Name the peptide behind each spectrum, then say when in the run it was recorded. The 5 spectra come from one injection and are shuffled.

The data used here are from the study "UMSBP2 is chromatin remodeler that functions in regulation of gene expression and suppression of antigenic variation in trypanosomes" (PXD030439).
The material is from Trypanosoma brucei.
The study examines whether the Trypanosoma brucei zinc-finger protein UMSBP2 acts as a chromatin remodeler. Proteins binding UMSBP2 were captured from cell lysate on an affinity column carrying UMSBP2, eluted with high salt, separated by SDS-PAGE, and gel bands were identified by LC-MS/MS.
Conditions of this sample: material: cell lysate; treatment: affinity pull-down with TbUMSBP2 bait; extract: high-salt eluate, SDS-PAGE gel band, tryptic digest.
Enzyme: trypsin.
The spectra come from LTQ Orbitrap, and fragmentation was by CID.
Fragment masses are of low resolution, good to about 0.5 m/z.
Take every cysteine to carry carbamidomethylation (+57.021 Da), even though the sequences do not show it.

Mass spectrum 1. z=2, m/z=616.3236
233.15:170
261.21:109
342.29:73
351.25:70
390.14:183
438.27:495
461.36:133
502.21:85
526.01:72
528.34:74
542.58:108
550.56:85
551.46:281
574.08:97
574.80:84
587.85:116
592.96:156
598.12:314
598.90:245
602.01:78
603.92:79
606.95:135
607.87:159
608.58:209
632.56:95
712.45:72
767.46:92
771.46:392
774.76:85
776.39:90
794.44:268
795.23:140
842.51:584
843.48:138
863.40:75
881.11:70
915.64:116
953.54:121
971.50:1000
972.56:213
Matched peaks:
ion	m/z
a2	233.15
b2	261.21
y3	351.25
b3	390.14
y4	438.27
b4	461.36
y5	551.46
y7	771.46
b7-H2O	776.39
b7	794.44
y8	842.51
y8 isotope	843.48
b8-H2O	863.40
y9-H2O	953.54
y9	971.50
y9 isotope	972.56
Best match: FLEAYGISFGK
P(correct): 0.99
Other possibilities: none found
Elution time: 35.6 minutes

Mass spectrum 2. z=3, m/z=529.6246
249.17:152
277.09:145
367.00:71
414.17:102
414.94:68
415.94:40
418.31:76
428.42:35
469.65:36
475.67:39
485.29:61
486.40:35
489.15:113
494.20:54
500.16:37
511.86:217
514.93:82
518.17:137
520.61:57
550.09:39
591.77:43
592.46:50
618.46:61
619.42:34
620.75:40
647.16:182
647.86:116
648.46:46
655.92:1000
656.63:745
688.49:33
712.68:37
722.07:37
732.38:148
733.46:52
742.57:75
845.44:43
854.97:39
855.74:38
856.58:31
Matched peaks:
ion	m/z
a2	249.17
b2	277.09
y12+++ or y8-H2O++	414.17
y4	418.31
b8++	428.42
b9++	485.29
y5	489.15
y11++	591.77
y6	618.46
y13-H2O++ or y13-NH3++	647.16
y13++	655.92
y7	732.38
y7 isotope	733.46
b7	742.57
y8	845.44
Best match: YLAGHSLLNEASLAK
P(correct): 0.99
Other possibilities: none found
Elution time: 29.5 minutes

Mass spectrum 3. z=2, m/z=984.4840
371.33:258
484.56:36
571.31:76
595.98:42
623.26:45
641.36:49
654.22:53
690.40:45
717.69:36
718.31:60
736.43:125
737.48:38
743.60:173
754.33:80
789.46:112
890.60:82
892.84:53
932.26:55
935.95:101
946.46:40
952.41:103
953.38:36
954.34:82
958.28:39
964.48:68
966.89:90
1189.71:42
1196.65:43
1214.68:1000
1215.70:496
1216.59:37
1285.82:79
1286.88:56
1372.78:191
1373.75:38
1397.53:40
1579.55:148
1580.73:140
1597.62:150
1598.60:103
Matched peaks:
ion	m/z
y3	371.33
y4	484.56
y5	571.31
b7-H2O	736.43
b7-H2O isotope	737.48
y7	743.60
b7	754.33
y8	890.60
b9-H2O	946.46
b9	964.48
y11-H2O	1196.65
y11	1214.68
y11 isotope	1215.70
y12	1285.82
y12 isotope	1286.88
y13	1372.78
y13 isotope	1373.75
b13	1397.53
b15-H2O	1579.55
b15	1597.62
b15 isotope	1598.60
Best match: YLDGM(+15.99)SAPLNFGDSIPVR
P(correct): 0.99
Other possibilities: none found
Elution time: 35.5 minutes

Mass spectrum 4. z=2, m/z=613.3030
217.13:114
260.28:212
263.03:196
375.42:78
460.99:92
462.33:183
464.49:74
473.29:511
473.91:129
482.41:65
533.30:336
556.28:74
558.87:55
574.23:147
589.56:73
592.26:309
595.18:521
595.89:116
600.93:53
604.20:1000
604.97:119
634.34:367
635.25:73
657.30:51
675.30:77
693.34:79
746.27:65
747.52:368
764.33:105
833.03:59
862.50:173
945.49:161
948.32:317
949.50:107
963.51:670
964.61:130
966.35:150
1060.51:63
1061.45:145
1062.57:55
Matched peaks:
ion	m/z
y2	260.28
b2	263.03
y3	375.42
y4	462.33
y9-H2O++	473.29
y9++	482.41
y5	533.30
b5-H2O	574.23
b5	592.26
precursor-H2O++	604.20
y6	634.34
y6 isotope	635.25
b6-H2O	675.30
b6	693.34
b7-H2O	746.27
y7	747.52
b7	764.33
y8	862.50
y9-H2O	945.49
b9-H2O	948.32
b9-H2O isotope	949.50
y9	963.51
y9 isotope	964.61
b9	966.35
y10-H2O	1060.51
b10-H2O	1061.45
b10-H2O isotope	1062.57
Best match: FDTDLTASDLK
P(correct): 0.99
Other possibilities: none found
Elution time: 28.1 minutes

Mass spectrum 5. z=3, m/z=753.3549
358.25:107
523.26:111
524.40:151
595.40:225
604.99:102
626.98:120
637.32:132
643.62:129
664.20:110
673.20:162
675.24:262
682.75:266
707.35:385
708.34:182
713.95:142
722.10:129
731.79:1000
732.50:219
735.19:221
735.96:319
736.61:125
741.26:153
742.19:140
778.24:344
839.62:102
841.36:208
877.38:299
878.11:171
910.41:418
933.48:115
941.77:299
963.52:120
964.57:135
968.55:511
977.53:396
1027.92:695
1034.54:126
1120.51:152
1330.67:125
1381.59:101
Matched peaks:
ion	m/z
y4-H2O	358.25
b6	595.40
y14++	675.24
y7	707.35
y7 isotope	708.34
b15-H2O++	731.79
b15++	741.26
y8	778.24
b8	839.62
b17++	841.36
y9	877.38
b9	910.41
b19++	941.77
y10	964.57
b20-H2O++	968.55
b20++	977.53
b21++	1027.92
b11	1120.51
y14-H2O	1330.67
b14	1381.59
Best match: HGAVTEDEAPISSSVAEDSATGK
P(correct): 0.99
Other possibilities: none found
Elution time: 23.3 minutes